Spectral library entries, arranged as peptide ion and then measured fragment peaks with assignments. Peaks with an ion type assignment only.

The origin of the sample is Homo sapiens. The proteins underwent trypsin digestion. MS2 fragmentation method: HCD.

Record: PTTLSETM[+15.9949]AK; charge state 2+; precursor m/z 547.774
{997.489, 25} [y9] {933.490, 41} [y9-CH4SO] {896.441, 50} [y8] {832.442, 67} [y8-CH4SO] {795.390, 28} [y7] {731.396, 27} [y7-CH4SO] {682.309, 55} [y6] {664.301, 11} [y6-H2O]
{618.310, 67} [y6-CH4SO] {595.275, 18} [y5] {531.280, 13} [y5-CH4SO] {466.233, 38} [y4] {402.234, 25} [y4-CH4SO] {365.186, 18} [y3] {301.187, 18} [y3-CH4SO] {300.155, 25} [b3]
{282.145, 58} [b3-H2O] {218.150, 22} [y2] {215.140, 15} [int TL] {203.104, 10} [int TT] {199.108, 62} [b2] {187.144, 16} [int TL-CO] {185.093, 14} [int TT-H2O] {181.098, 48} [b2-H2O]
{171.113, 100} [a2] {147.113, 23} [y1] {130.087, 20} [y1-NH3] {129.102, 50} [y1-H2O]
P(correct): 99%

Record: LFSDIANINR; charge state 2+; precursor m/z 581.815
{1049.540, 6} [y9] {902.469, 49} [y8] {815.436, 14} [y7] {700.410, 27} [y6] {587.326, 29} [y5] {516.293, 37} [y4] {499.267, 5} [y4-NH3] {350.134, 5} [int FSD]
{289.162, 6} [y2] {261.159, 14} [b2] {233.165, 46} [a2] {185.128, 16} [int IA] {175.120, 16} [y1] {157.134, 13} [int IA-CO] {120.081, 100} [imm. F]
P(correct): 99%